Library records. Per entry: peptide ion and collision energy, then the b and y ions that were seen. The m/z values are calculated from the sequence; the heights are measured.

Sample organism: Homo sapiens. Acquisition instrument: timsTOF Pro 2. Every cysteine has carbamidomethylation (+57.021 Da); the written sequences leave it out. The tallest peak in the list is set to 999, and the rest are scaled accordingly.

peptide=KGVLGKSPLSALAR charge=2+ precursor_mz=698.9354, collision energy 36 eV
398.276 | 390 b4; 455.298 | 372 b5; 583.393 | 339 b6;
727.446 | 999 y7; 814.478 | 762 y8; 942.573 | 372 y9;
999.595 | 830 y10; 1112.679 | 186 y11; 1151.715 | 186 b12

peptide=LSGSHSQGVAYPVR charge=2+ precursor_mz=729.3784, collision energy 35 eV
371.240 | 767 y3; 482.236 | 558 b5; 534.303 | 999 y4;
697.326 | 767 b7; 704.409 | 558 y6; 761.430 | 604 y7;
889.489 | 256 y8; 976.521 | 279 y9; 1087.517 | 720 b11

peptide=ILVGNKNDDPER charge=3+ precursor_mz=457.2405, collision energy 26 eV
304.162 | 312 y2; 401.214 | 375 y3; 516.241 | 359 y4;
522.739 | 187 y9++; 572.273 | 874 y10++; 625.403 | 484 b6;
628.815 | 937 y11++; 631.268 | 421 y5; 745.311 | 999 y6;
873.406 | 874 y7

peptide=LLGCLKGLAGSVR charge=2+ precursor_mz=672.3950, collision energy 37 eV
227.175 | 919 b2; 284.197 | 613 b3; 361.219 | 360 y3;
418.241 | 813 y4; 444.228 | 613 b4; 489.278 | 759 y5;
602.362 | 293 y6; 659.383 | 999 y7; 685.407 | 333 b6;
742.428 | 133 b7; 787.478 | 959 y8; 900.562 | 333 y9;
926.549 | 293 b9; 1117.615 | 386 y11

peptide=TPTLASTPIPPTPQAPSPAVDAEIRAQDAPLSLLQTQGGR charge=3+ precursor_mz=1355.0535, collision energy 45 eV
484.277 | 723 b5; 672.356 | 390 b7; 882.493 | 219 b9;
1240.701 | 268 y12; 1354.716 | 81 b27++; 1355.728 | 999 y13;
1412.230 | 276 b28++; 1443.757 | 171 y28++; 1591.334 | 187 y31++

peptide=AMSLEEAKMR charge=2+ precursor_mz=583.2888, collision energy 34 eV
290.117 | 94 b3; 306.159 | 307 y2; 434.254 | 732 y3;
505.292 | 582 y4; 532.244 | 275 b5; 634.334 | 260 y5;
763.377 | 999 y6; 876.461 | 488 y7; 963.493 | 889 y8;
1094.533 | 87 y9

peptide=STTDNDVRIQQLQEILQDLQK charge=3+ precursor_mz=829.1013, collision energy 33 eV
189.087 | 253 b2; 372.716 | 999 y6++; 405.162 | 518 b4;
445.204 | 518 b8++; 503.282 | 819 y4; 519.205 | 915 b5;
557.809 | 686 y9++; 565.775 | 987 b10++; 614.351 | 132 y10++;
629.805 | 759 b11++; 631.341 | 662 y5; 634.231 | 289 b6;
678.380 | 132 y11++; 686.347 | 470 b12++; 733.300 | 301 b7;
744.425 | 662 y6; 750.376 | 301 b13++; 814.897 | 698 b14++;
857.509 | 855 y7; 871.439 | 674 b15++; 877.002 | 313 y14++;
889.401 | 120 b8; 926.536 | 445 y15++; 927.981 | 253 b16++;
984.050 | 445 y16++; 986.552 | 493 y8; 992.011 | 505 b17++;
1002.485 | 265 b9; 1041.071 | 385 y17++; 1049.524 | 253 b18++;
1098.585 | 493 y18++; 1106.066 | 481 b19++; 1114.610 | 493 y9;
1130.544 | 120 b10; 1149.108 | 120 y19++; 1170.095 | 289 b20++;
1199.632 | 144 y20++; 1227.694 | 120 y10; 1258.602 | 470 b11;
1371.686 | 385 b12; 1483.812 | 120 y12; 1499.745 | 120 b13

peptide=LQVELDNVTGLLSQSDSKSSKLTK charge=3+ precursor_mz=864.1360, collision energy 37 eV
242.150 | 598 b2; 248.160 | 412 y2; 341.218 | 237 b3;
439.769 | 721 y8++; 470.261 | 268 b4; 583.345 | 103 b5;
604.828 | 577 y11++; 663.404 | 299 y6; 704.886 | 113 y13++;
789.938 | 309 y15++; 840.462 | 669 y16++; 889.997 | 103 y17++;
911.483 | 258 b8; 947.018 | 834 y18++; 993.557 | 113 y9;
1004.531 | 227 y19++; 1051.534 | 113 b20++; 1061.073 | 216 y20++;
1080.589 | 134 y10; 1125.595 | 402 y21++; 1175.129 | 999 y22++;
1295.680 | 247 y12; 1408.764 | 103 y13

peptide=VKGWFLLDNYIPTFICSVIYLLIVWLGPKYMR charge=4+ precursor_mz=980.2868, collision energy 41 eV
537.293 | 613 b9++; 618.340 | 759 b5; 618.824 | 999 b10++;
675.366 | 533 b11++; 694.370 | 133 y5; 731.424 | 306 b6;
751.392 | 666 y6; 774.417 | 133 b13++; 864.476 | 493 y7;
883.015 | 586 y14++; 959.535 | 346 b8; 976.066 | 146 y16++;
1050.555 | 160 y8; 1056.081 | 333 y17++; 1073.578 | 333 b9;
1112.623 | 333 y18++; 1149.624 | 573 y9; 1186.157 | 440 y19++;
1236.641 | 773 b10; 1236.681 | 506 y20++; 1262.708 | 306 y10;
1285.207 | 972 y21++; 1349.725 | 360 b11

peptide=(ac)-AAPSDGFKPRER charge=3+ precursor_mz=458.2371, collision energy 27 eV
175.119 | 420 y1; 416.743 | 999 y6++; 445.254 | 554 y7++;
502.767 | 571 y8++; 535.275 | 353 b10++; 546.283 | 932 y9++;
557.315 | 520 y4; 594.810 | 445 y10++; 630.328 | 311 y11++;
685.410 | 260 y5

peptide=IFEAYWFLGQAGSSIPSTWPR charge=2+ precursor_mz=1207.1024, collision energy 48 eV
261.160 | 34 b2; 272.172 | 147 y2; 390.202 | 38 b3;
458.251 | 191 y3; 461.239 | 135 b4; 559.299 | 150 y4;
624.303 | 163 b5; 646.331 | 116 y5; 743.383 | 999 y6;
810.382 | 141 b6; 856.468 | 144 y7; 943.500 | 229 y8;
957.451 | 169 b7; 1030.532 | 132 y9; 1070.535 | 169 b8;
1087.553 | 238 y10; 1127.556 | 31 b9; 1158.590 | 106 y11;
1255.615 | 85 b10; 1286.649 | 197 y12; 1326.652 | 116 b11;
1343.670 | 238 y13; 1383.673 | 72 b12; 1456.754 | 128 y14;
1470.705 | 94 b13; 1557.737 | 81 b14; 1603.823 | 75 y15;
1670.821 | 100 b15

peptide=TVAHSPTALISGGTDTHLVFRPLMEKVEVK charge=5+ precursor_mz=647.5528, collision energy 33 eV
246.181 | 779 y2; 474.292 | 485 y4; 496.251 | 558 b5;
539.798 | 338 b11++; 593.304 | 309 b6; 647.344 | 735 b14++;
688.392 | 793 y11++; 694.352 | 382 b7; 765.389 | 735 b8;
862.998 | 691 y14++; 878.473 | 162 b9; 913.521 | 441 y15++;
971.035 | 309 y16++; 975.554 | 397 y8; 1072.607 | 455 y9;
1078.580 | 999 y19++; 1122.096 | 353 y20++; 1375.777 | 176 y11

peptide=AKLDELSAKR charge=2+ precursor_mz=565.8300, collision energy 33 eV
313.223 | 642 b3; 374.251 | 380 y3; 428.250 | 583 b4;
461.283 | 928 y4; 557.293 | 630 b5; 574.367 | 416 y5;
703.410 | 452 y6; 757.409 | 999 b7; 818.437 | 297 y7;
931.521 | 488 y8